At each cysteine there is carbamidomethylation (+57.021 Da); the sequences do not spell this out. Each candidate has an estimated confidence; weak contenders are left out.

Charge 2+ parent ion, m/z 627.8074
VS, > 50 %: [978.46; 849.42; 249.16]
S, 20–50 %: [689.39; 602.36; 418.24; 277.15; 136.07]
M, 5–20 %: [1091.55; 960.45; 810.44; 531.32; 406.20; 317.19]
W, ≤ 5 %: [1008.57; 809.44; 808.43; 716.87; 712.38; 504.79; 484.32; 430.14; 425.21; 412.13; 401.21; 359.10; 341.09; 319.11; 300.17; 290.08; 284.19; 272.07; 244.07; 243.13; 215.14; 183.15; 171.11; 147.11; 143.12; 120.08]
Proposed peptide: YLECSALTQR(me), 0.90
Precursor error: -5.7 ppm
Bonds covered: 8 of 9
Precursor neutral mass: 1253.600 Da
Annotation: y2 (317.19), y3 (418.24), y4 (531.32), y5 (602.36), y6 (689.39), y7 (849.42), y7++ (425.21), y8 (978.46), y9 (1091.55), b2 (277.15), b3 (406.20), y2-NH3 (300.17), y3-NH3 (401.21), y8-H2O (960.45), a2 (249.16), internal LT (215.14), internal LE (243.13), internal EC-H2O (272.07), internal EC (290.08), internal CSA (319.11), imm. Y (136.07)

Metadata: The biological source of the sample is Mus musculus. The digesting enzyme was trypsin. Spectra were acquired by HCD fragmentation; the instrument was Orbitrap Fusion Lumos.